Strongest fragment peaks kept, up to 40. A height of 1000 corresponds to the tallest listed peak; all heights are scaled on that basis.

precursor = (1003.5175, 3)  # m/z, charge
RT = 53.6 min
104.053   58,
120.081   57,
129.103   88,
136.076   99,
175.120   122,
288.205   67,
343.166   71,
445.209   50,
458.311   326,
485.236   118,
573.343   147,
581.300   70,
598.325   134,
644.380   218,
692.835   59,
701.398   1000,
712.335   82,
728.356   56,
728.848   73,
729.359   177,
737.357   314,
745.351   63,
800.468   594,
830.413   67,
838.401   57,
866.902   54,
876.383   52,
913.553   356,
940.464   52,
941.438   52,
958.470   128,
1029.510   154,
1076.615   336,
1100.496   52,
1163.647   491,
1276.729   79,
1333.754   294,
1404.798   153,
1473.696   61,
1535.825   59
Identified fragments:
175.12 y1
288.21 y2
458.31 y4
573.34 y5
644.38 y6
701.40 y7
800.47 y8
913.55 y9
1076.62 y10
1163.65 y11
1276.73 y12
1333.75 y13
1404.80 y14
1535.83 y15
485.24 b5
598.33 b6
729.36 b7
830.41 b8
958.47 b9
1029.51 b10
1473.70 b15
581.30 b6-NH3
712.34 b7-NH3
940.46 b9-H2O
941.44 b9-NH3
343.17 internal LND
104.05 imm M
136.08 imm Y
Proposed sequence: AALNDLMTQASGTQAMAGLSYLVGADGILR - very high
Calculated mass: 3007.5107 Da; Bonds covered: 20 of 29; Protein: Methyl-accepting chemotaxis protein (DVU_1884, Q72AV6); Residues the ladder does not order: A1-D5, S11-A15, G27-I28

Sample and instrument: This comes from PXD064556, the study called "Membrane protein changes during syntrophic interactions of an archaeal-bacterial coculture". The study covers Nitratidesulfovibrio vulgaris str. Hildenborough and Methanococcus maripaludis S2. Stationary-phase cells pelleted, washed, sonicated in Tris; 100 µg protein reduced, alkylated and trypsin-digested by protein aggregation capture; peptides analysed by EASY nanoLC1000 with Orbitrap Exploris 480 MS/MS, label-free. Experimental condition: material: whole cells; medium: CCMA medium, anaerobic, 37 °C; time: stationary phase. Digest: trypsin. Fragmentation by HCD; spectra measured on Orbitrap Exploris 480.